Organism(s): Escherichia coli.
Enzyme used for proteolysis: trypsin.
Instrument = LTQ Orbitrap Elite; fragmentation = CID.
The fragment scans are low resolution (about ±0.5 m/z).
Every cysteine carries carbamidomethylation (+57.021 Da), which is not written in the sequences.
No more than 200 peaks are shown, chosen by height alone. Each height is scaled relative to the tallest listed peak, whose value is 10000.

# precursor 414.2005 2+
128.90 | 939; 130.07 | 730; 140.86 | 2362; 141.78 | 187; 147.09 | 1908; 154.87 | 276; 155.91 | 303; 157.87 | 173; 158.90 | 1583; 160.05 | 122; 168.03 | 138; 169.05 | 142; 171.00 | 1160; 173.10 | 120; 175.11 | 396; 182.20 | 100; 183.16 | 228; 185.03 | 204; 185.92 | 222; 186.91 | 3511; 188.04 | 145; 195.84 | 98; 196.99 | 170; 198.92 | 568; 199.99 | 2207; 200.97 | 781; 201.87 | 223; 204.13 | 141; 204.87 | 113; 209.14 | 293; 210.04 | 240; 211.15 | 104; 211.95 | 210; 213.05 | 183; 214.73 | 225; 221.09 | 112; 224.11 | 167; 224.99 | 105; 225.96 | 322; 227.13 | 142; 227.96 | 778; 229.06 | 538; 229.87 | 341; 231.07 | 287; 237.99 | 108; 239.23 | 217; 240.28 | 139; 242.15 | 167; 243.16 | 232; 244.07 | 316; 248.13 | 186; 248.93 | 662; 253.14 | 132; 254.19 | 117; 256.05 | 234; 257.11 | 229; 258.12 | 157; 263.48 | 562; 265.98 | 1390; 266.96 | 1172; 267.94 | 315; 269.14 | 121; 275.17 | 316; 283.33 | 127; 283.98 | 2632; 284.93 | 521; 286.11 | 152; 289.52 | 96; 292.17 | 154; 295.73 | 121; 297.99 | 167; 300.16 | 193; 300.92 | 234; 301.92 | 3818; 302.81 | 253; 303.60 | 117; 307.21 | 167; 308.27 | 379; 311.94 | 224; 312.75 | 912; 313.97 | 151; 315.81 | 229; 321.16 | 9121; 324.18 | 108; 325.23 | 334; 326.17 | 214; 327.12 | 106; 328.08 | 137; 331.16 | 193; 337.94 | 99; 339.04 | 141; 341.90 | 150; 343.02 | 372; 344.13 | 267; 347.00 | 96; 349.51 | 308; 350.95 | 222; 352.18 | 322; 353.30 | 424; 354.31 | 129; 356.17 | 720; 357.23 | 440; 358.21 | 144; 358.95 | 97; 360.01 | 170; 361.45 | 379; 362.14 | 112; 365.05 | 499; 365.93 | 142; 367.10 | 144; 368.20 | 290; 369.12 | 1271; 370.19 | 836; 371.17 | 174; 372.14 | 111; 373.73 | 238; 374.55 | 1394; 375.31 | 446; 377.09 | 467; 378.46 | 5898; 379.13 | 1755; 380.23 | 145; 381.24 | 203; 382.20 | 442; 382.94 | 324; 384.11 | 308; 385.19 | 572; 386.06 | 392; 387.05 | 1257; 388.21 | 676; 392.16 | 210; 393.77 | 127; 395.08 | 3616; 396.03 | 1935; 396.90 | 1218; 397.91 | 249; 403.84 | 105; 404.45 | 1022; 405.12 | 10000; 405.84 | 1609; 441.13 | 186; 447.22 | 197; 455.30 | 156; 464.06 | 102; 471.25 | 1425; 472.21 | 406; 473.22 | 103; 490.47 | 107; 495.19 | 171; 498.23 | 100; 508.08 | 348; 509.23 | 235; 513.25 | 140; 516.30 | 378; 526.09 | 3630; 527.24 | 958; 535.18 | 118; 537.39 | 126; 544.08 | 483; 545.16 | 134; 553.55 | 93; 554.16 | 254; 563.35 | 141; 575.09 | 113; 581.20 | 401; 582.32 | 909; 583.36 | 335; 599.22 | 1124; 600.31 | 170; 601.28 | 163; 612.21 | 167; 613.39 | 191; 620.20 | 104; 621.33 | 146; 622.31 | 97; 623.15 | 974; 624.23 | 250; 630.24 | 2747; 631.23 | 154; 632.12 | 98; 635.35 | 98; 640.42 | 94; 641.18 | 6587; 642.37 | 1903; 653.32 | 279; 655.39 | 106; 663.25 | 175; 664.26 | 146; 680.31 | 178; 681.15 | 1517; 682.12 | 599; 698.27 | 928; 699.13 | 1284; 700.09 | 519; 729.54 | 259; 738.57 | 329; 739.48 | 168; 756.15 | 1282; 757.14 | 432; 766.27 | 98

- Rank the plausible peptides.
  * ADDLEHK: almost certain, 99%

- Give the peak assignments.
  y1-H2O 128.90 | y1 147.09 | a2 158.90 | b2 186.91 | y2-H2O 265.98 | y2 or b3-H2O 283.98 | b3 301.92 | y5²⁺ 321.16 | y6²⁺ 378.46 | a4 387.05 | y3-H2O 395.08 | prec-H2O²⁺ 405.12 | y4 526.09 | y4 M+1 527.24 | b5 544.08 | b5 M+1 545.16 | y5-H2O 623.15 | y5 641.18 | y5 M+1 642.37 | b6 681.15 | b6 M+1 682.12 | y6 756.15 | y6 M+1 757.14

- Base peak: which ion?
  Peak at m/z 405.12, assigned prec-H2O²⁺: the whole peptide after loss of water.

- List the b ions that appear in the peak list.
  b2, b3, b5 and b6.

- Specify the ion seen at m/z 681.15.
  For m/z 681.15, the assignment is b6: the first 6 residues (ADDLEH), charge 1+.

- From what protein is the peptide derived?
  ATP-dependent RNA helicase SrmB (srmB, P21507), residues 229 to 235.